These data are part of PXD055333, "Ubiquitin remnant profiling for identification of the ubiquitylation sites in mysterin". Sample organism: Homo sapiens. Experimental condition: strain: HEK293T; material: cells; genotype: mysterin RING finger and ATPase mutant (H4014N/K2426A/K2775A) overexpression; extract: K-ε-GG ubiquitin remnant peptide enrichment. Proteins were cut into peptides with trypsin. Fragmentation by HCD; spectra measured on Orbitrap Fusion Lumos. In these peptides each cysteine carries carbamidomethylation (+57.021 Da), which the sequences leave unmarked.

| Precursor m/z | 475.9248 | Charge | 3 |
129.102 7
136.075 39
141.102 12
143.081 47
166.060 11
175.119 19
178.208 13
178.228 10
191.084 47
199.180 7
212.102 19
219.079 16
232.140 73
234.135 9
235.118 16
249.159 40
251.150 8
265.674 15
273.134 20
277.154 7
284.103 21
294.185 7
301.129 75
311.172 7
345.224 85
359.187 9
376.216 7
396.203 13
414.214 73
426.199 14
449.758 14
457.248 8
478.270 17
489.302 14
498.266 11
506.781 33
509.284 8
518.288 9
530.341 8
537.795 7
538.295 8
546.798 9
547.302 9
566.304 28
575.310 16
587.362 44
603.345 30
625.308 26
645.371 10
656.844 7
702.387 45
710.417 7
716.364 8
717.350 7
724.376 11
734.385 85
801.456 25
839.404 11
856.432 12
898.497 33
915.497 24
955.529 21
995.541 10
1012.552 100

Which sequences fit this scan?
  IYHPNVDK(gg)LGR, probability 99%

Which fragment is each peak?
136.075: imm(Y), 175.119: y1, 212.102: int(PN), 232.140: y2, 235.118: int(HP), 249.159: a2, 273.134: int(YH-CO), 277.154: b2, 294.185: y4^2, 301.129: int(YH), 311.172: int(PNV), 345.224: y3, 396.203: b3-H2O, 414.214: b3, 426.199: int(PNVD), 498.266: y8-NH3^2, 506.781: y8^2, 566.304: y9-H2O^2, 575.310: y9^2, 587.362: y4, 625.308: b5, 656.844: y10^2, 702.387: y5, 724.376: b6, 801.456: y6, 839.404: b7, 915.497: y7, 1012.552: y8

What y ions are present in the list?
y1, y2, y3, y4, y5, y6, y7, y8, y9 and y10.

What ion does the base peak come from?
What appears at m/z 1012.552 is y8, namely the last 8 residues (PNVDKLGR), charge 1+.

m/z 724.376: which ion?
The ion b6 accounts for m/z 724.376: the first 6 residues (IYHPNV), charge 1+.